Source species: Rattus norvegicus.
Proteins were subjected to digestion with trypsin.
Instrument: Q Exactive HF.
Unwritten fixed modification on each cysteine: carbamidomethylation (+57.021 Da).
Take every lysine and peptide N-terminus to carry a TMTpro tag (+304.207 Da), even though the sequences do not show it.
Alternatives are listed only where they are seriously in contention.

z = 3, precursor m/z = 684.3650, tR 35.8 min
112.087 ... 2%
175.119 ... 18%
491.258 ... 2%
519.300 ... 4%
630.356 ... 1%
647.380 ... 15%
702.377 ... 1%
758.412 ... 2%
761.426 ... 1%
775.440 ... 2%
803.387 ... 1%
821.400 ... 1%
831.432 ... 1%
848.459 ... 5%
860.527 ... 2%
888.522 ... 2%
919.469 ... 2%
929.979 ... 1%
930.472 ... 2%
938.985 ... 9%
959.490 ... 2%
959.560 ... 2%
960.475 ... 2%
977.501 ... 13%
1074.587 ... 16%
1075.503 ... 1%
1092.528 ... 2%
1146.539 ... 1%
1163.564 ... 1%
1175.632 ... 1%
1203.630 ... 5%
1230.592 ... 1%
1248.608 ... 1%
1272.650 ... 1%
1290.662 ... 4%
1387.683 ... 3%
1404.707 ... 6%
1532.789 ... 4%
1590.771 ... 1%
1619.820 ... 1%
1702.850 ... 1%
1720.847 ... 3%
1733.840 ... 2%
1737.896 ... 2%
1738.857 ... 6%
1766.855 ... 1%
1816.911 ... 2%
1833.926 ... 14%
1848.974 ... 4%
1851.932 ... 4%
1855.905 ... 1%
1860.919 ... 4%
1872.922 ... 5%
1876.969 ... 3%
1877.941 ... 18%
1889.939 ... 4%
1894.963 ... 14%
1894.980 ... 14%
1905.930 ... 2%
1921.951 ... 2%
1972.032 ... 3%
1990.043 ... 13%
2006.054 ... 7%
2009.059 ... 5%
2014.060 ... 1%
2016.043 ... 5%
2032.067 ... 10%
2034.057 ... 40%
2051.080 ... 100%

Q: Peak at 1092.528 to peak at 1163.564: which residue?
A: Gap: 71.036 | Match: alanine (A) | Residue mass: 71.037

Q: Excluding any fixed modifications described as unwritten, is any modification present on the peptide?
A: No, none.

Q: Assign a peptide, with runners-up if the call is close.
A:
* RADQLADESLESTRR (almost certain, 99%)

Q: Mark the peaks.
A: 175.119: y1 +R, 519.300: y4 +STR, 761.426: y6 +LE, 848.459: y7 +S, 977.501: y8 +E, 1092.528: y9 +D, 1163.564: y10 +A, 1404.707: y12 +QL, 1590.771: y14 +AD, 647.380: b3 +RAD, 775.440: b4 +Q, 888.522: b5 +L, 959.560: b6 +A, 1074.587: b7 +D, 1203.630: b8 +E, 1290.662: b9 +S, 702.377: b10²⁺ +L, 1532.789: b11 +E, 1619.820: b12 +S, 1876.969: b14 +TR, 938.985: b14²⁺, 831.432: y7-NH3, 959.490: y8-H2O, 960.475: y8-NH3, 1075.503: y9-NH3, 1146.539: y10-NH3, 1387.683: y12-NH3, 630.356: b3-NH3, 758.412: b4-NH3, 1272.650: b9-H2O, 1702.850: b13-H2O, 929.979: b14-H2O²⁺, 930.472: b14-NH3²⁺, 860.527: a5, 1175.632: a8, 1848.974: a14, 2051.080: precursor, 112.087: immonium R-NH3

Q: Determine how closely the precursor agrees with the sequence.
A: Computed m/z 684.3649, giving +0.2 ppm error.